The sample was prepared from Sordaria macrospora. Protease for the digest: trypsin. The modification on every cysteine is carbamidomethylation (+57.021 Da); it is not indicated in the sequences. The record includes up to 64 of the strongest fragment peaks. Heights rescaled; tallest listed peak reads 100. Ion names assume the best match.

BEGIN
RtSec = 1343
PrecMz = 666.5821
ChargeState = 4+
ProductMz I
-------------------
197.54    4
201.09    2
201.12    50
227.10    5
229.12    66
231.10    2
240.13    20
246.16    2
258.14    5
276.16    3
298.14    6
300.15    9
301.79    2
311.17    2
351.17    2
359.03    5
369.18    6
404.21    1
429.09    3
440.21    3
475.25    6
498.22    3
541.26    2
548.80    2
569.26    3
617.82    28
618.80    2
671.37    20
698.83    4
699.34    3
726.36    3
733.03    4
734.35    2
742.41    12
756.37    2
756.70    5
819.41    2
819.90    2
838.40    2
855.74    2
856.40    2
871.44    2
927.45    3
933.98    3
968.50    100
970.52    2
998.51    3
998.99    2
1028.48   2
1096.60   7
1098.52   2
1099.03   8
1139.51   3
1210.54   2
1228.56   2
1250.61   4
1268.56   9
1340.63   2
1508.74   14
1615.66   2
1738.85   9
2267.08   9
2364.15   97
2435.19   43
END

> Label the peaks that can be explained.
276.16 y2 +EK, 404.21 y3 +Q, 475.25 y4 +A, 671.37 y6 +PV, 742.41 y7 +A, 871.44 y8 +E, 968.50 y9 +P, 1096.60 y10 +K, 548.80 y10^2+, 726.36 y13^2+ +PEE, 1508.74 y14 +G, 819.41 y15^2+ +E, 1738.85 y16 +T, 933.98 y17^2+ +K, 998.51 y18^2+ +E, 1098.52 y20^2+ +AE, 2267.08 y21 +A, 756.37 y21^3+, 2364.15 y22 +P, 2435.19 y23 +A, 229.12 b2 +VE, 300.15 b3 +A, 258.14 y2-H2O, 1250.61 b24-NH3^2+, 201.12 a2, 227.10 int PE, 231.10 int TE, 240.13 int APA, 298.14 int EAP, 311.17 int APAA, 369.18 int EAPA, 498.22 int PAAEE, 756.70 y21^3+ 13C

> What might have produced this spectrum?
VEAPAAEEKTEGPEEKPEAPVAQEK
Confidence: near certain, 99%

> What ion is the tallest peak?
The signal at m/z 968.50 is annotated y9: the last 9 residues (PEAPVAQEK), charge 1+.

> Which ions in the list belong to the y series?
y2, y3, y4, y6, y7, y8, y9, y10, y13, y14, y15, y16, y17, y18, y20, y21, y22 and y23.